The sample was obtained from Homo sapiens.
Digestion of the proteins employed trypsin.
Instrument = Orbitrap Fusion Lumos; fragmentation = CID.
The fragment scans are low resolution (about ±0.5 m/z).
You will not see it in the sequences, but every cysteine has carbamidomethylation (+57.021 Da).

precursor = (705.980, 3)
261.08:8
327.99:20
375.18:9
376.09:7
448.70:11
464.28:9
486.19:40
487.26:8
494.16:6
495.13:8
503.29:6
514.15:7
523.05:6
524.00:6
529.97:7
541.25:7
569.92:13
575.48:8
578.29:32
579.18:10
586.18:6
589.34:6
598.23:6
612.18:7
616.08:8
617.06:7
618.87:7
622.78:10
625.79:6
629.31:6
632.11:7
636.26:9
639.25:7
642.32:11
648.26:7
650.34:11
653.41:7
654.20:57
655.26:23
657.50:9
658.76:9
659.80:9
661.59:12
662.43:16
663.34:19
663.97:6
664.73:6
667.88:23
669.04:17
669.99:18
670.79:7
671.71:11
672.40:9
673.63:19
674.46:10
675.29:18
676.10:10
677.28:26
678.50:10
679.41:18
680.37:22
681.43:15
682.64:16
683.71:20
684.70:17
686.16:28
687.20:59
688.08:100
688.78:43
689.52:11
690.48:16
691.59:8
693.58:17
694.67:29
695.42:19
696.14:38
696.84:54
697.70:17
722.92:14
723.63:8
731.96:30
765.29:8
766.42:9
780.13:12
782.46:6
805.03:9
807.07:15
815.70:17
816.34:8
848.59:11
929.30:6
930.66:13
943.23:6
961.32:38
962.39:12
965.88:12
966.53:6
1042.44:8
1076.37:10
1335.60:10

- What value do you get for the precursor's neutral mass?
  Neutral mass: 2114.918 Da; formula: (m/z − 1.00728) × 3.

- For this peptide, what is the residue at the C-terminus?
  K (lysine).

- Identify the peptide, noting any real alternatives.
  ADAYSGHDGSPEM(ox)QPAPQNK (probable)

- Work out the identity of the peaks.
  {"y2": 261.08, "y4": 486.19, "y6": 654.20, "y7": 782.46, "y8": 929.30, "y10(2+)": 578.29, "y12(2+)": 650.34, "y15(2+)": 805.03, "y16(2+)": 848.59, "y18(2+)": 965.88, "b10": 961.32, "b13(2+)": 667.88, "b14(2+)": 731.96, "b15(2+)": 780.13, "b16(2+)": 815.70, "y6-18": 636.26, "y7-17": 765.29, "b10-18": 943.23, "b13-18(2+)": 658.76, "b14-18(2+)": 722.92, "y4 M+1": 487.26, "y6 M+1": 655.26, "b10 M+1": 962.39}

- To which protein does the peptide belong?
  NMDA receptor synaptonuclear signaling and neuronal migration factor (NSMF, Q6X4W1), residues 49 to 68.